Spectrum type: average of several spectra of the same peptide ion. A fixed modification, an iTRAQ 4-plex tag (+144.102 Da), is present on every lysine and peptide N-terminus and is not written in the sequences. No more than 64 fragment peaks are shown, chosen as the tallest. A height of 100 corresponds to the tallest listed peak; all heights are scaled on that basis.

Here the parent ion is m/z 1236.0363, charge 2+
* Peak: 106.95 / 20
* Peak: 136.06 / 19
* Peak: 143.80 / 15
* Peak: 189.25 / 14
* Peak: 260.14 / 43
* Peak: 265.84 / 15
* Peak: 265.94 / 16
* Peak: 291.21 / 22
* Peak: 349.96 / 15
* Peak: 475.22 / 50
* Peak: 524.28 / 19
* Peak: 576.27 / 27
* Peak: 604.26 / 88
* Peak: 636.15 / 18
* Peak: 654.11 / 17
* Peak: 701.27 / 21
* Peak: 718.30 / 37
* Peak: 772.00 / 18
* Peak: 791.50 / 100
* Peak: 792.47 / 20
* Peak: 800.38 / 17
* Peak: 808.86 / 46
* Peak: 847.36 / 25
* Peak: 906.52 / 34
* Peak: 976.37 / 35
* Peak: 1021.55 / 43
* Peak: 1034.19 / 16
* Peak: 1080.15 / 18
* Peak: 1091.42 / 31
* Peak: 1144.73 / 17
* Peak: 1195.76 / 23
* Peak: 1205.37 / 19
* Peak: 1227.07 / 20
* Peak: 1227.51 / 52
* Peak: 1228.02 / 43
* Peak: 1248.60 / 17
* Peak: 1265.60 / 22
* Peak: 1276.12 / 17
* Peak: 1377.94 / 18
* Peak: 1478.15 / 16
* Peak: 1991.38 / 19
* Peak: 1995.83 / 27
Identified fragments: 291.21 (y1), 791.50 (y4), 906.52 (y5), 1021.55 (y6), 1265.60 (y8), 260.14 (b1), 475.22 (b3), 604.26 (b4), 718.30 (b5), 847.36 (b6), 976.37 (b7), 1091.42 (b8), 1248.60 (y8-NH3), 701.27 (b5-NH3), 576.27 (a4), 1227.51 (precursor-NH3 2+), 1228.02 (precursor-NH3 2+ iso1)
Rank 1: DTNENEEDDEDDDNKNK (confidence 99%)
Modified residues: only the fixed ones
Elemental formula: C88[13C]9H151N26[15N]3O46
Theoretical neutral mass: 2470.0581 Da
Matched intensity: 59%
Residues whose order the peaks leave open: T2-N3, E10-D11, N14-N16

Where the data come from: The origin of the sample is Plasmodium falciparum. Ions fragmented via HCD.